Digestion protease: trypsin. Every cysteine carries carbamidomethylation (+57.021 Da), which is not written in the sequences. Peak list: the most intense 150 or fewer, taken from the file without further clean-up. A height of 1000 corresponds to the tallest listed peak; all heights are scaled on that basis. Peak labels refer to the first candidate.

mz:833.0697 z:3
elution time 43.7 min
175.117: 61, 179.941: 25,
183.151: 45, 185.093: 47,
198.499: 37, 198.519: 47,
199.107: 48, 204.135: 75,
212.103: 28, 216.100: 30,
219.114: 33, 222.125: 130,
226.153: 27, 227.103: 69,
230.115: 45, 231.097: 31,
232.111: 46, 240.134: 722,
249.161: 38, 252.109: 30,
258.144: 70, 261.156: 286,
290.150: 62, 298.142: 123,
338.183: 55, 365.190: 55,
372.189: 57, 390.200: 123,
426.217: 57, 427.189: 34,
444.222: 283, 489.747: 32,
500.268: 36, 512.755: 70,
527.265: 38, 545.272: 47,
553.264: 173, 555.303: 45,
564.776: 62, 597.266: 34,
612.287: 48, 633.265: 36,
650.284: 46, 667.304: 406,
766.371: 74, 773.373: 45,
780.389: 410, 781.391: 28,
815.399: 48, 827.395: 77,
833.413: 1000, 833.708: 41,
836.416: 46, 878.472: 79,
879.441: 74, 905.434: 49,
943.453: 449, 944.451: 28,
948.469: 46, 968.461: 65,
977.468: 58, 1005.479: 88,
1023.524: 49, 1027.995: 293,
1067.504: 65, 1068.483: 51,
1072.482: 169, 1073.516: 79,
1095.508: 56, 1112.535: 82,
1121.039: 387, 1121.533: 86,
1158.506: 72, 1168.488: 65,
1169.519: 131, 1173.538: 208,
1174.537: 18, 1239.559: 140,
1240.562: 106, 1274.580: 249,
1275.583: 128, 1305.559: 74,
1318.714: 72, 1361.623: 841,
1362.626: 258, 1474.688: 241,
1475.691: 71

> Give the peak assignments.
y2 +GK 204.135
y3 +G 261.156
y4 +E 390.200
y5 +Y 553.264
y6 +N 667.304
y7 +L 780.389
y8 +Y 943.453
y9 +E 1072.482
y10 +T 1173.538
y11 +T 1274.580
y12 +S 1361.623
y13 +L 1474.688
b2 +EK 258.144
b3 +W 444.222
b4 +T 545.272
y4-H2O 372.189
y6-NH3 650.284
y17-NH3²⁺ 968.461
b2-H2O 240.134
b3-H2O 426.217
b3-NH3 427.189
b4-H2O 527.265
b8-H2O 1005.479
precursor-NH3³⁺ 827.395
int(TQ-H2O) 212.103
int(TQ) 230.115
int(TE) 231.097
int(NH) 252.109
int(HLS) 338.183
y7 13C 781.391
y8 13C 944.451
y10 13C 1174.537
y11 13C 1275.583
y12 13C 1362.626
y13 13C 1475.691

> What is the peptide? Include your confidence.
{"EKWTQVNHLSTTEYLNYEGGK": "99%"}

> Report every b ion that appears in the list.
b2, b3 and b4.

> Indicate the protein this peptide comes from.
methionine--tRNA ligase (SMACR_05195, A0A8S8ZUZ7), residues 354 to 374.